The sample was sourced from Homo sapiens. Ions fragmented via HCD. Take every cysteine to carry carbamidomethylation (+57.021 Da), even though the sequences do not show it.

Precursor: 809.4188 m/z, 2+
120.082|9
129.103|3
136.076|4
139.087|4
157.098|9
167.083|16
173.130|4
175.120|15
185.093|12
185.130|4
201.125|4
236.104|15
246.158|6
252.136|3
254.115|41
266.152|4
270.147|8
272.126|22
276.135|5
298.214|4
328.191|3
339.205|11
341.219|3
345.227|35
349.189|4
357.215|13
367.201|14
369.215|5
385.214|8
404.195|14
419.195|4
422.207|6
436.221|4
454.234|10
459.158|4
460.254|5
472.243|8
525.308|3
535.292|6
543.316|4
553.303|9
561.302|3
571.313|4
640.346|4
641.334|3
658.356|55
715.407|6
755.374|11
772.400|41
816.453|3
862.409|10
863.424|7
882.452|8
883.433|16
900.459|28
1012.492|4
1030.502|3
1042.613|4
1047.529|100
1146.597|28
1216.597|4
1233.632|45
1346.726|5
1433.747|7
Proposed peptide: PSSLSVFQNPTDVAR, probability 99%
PTMs: none
Precursor error: +4.5 ppm
Matched intensity: 80%
Order not shown by the fragments: P1-S2
Ion assignments: 120.08 F immonium, 157.10 a2, 167.08 b2-H2O, 173.13 internal SL-CO, 175.12 y1, 185.09 b2, 201.13 internal SL, 246.16 y2, 254.12 b3-H2O, 272.13 b3, 276.14 internal FQ, 345.23 y3, 357.22 a4, 367.20 b4-H2O, 385.21 b4, 454.23 b5-H2O, 460.25 y4, 472.24 b5, 543.32 a6, 553.30 b6-H2O, 561.30 y5, 571.31 b6, 640.35 y6-H2O, 641.33 y6-NH3, 658.36 y6, 755.37 y7-NH3, 772.40 y7, 882.45 y8-H2O, 883.43 y8-NH3, 900.46 y8, 1030.50 y9-NH3, 1047.53 y9, 1146.60 y10, 1216.60 y11-NH3, 1233.63 y11, 1346.73 y12, 1433.75 y13